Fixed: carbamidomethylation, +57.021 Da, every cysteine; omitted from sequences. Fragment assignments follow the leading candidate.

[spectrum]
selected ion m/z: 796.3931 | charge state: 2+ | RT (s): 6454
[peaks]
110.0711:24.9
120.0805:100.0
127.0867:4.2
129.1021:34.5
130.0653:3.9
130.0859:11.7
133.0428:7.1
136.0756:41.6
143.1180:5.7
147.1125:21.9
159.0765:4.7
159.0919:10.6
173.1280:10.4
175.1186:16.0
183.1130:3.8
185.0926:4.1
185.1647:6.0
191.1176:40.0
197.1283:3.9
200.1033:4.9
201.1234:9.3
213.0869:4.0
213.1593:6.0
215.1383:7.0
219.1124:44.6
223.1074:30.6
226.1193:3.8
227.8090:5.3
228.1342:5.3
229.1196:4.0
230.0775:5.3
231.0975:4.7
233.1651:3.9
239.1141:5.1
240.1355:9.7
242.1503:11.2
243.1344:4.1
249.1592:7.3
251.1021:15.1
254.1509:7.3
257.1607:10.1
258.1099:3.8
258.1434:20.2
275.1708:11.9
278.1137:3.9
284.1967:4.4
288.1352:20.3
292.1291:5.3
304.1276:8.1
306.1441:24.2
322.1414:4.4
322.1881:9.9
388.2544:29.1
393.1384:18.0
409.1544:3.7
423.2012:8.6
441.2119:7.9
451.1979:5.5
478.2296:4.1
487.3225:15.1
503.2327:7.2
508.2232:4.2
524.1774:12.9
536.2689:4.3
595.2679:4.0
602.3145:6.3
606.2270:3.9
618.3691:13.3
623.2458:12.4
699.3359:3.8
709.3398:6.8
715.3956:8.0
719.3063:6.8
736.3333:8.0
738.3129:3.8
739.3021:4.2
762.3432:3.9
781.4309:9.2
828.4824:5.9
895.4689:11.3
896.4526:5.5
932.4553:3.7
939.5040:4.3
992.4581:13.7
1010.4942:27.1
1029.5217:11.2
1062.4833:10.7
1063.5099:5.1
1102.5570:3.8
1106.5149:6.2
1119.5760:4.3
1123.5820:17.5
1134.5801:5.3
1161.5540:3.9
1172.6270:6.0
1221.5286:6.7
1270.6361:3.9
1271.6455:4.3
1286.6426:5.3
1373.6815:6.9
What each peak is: 147.11: y(1) +K, 275.17: y(2) +Q, 388.25: y(3) +L, 487.32: y(4) +V, 618.37: y(5) +M, 781.43: y(6) +Y, 895.47: y(7) +N, 1010.49: y(8) +D, 1123.58: y(9) +I, 1286.64: y(10) +Y, 1373.68: y(11) +S, 219.11: b(2) +FA, 306.14: b(3) +S, 129.10: y(1)-H2O, 130.09: y(1)-NH3, 257.16: y(2)-H2O, 258.14: y(2)-NH3, 288.14: b(3)-H2O, 451.20: b(4)-H2O, 191.12: a(2), 159.08: int(AS), 185.16: int(VL-CO), 201.12: int(ID-CO), 213.16: int(VL), 223.11: int(SY-CO), 229.12: int(ID), 230.08: int(DN), 242.15: int(LQ), 251.10: int(SY), 278.11: int(NY), 304.13: int(ASY-H2O), 322.14: int(ASY), 393.14: int(DNY), 409.15: int(NYM), 508.22: int(NYMV), 524.18: int(DNYM), 120.08: immonium F, 136.08: immonium Y
Call: FASYIDNYMVLQK
Chance of being right: 0.99
Other contenders: nothing close
Theoretical neutral mass: 1590.7752 Da
Mass error: -2.2 ppm
Share of listed intensity explained: 63%
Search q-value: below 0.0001
Source protein: Sialate O-acetylesterase (Siae, P70665)
Location: 28-40
Organism: Mus musculus
Stretches of unproven order: F1-A2

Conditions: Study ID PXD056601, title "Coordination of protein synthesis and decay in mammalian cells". Sample: Mus musculus. Digest: trypsin. Recorded with HCD fragmentation (instrument: Orbitrap Exploris 480).